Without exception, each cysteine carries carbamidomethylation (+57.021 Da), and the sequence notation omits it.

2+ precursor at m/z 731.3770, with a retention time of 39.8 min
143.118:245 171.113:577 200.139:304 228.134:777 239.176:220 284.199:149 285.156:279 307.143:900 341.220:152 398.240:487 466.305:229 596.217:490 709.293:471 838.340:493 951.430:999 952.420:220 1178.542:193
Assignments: 307.143 y2 | 596.217 y4 | 709.293 y5 | 838.340 y6 | 951.430 y7 | 1178.542 y9 | 171.113 b2 | 284.199 b3 | 398.240 b4 | 143.118 a2 | 200.139 internal-IN-CO | 228.134 internal-IN | 285.156 internal-GIN | 341.220 internal-INI
First choice: IGINILEICECK - 99%
PTMs: only the fixed ones
Calculated mass: 1460.7367 Da
Mass error: +1.9 ppm
Share of listed intensity explained: 91%
Bonds covered: 8 of 11
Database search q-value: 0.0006
Protein: SLPTX11 (A0A646QDL6)
Residues: 64-75
Precursor neutral mass: 1460.739 Da
Order not fixed by the main ion series: I1-G2, C9-E10, C11-K12

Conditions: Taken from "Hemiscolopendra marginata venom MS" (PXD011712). The sample derives from Hemiscolopendra marginata. Experimental condition: material: whole venom; treatment: spiked with E. coli protein standards. Protease for the digest: trypsin. Note that the instrument was Q Exactive.